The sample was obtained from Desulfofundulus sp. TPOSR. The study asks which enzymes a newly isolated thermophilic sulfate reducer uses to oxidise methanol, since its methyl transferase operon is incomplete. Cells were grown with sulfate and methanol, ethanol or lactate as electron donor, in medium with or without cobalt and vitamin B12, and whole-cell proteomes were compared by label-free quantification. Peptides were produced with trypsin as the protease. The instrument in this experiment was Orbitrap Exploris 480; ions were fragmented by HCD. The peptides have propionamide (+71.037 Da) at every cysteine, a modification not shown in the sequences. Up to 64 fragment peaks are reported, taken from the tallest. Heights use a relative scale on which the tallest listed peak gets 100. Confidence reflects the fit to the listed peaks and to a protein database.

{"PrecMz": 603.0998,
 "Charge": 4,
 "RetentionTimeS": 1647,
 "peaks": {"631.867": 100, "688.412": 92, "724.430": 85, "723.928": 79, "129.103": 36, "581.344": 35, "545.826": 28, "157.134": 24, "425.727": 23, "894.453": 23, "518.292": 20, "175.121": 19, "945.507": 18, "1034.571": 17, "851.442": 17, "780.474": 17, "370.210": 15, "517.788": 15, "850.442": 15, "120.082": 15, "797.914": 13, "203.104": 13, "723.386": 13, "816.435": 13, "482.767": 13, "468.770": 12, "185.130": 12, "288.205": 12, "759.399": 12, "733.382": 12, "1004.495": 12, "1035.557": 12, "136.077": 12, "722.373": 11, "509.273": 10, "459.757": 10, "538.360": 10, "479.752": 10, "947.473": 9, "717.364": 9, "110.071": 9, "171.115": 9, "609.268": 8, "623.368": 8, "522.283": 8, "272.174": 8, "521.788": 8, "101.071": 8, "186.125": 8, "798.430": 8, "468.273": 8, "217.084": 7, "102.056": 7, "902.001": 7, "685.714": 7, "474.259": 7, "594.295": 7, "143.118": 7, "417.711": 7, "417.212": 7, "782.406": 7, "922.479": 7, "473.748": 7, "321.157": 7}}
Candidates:
  KILHDDQLAITATTVRVPVYR, probability 99%
Modified residues: none | Monoisotopic mass: 2408.3540 Da | Precursor mass error: +6.7 ppm | Share of listed intensity explained: 62% | Bonds covered: 10 of 20 | Neutral mass: 2408.370 Da | Order not shown by the fragments: K1-L3, H4-D5, D6-Q7, T14-Y20
Assigned peaks: y1 175.121, y9^2 545.826, y10^2 581.344, y11^2 631.867, y12^2 688.412, y13^2 723.928, y14^2 780.474, y16^2 902.001, y18^3 685.714, b7 850.442, b7^2 425.727, b9 1034.571, b9^2 517.788, b13^3 474.259, y2-NH3 321.157, b7-NH3^2 417.212, b8-H2O 945.507, b8-NH3^2 473.748, b9-NH3^2 509.273, int. LA-CO 157.134, int. LA 185.130, int. TT 203.104, immonium Q 101.071, immonium H 110.071, immonium Y 136.077, b7-NH3^2 isotope 417.711, y13^2 isotope 724.430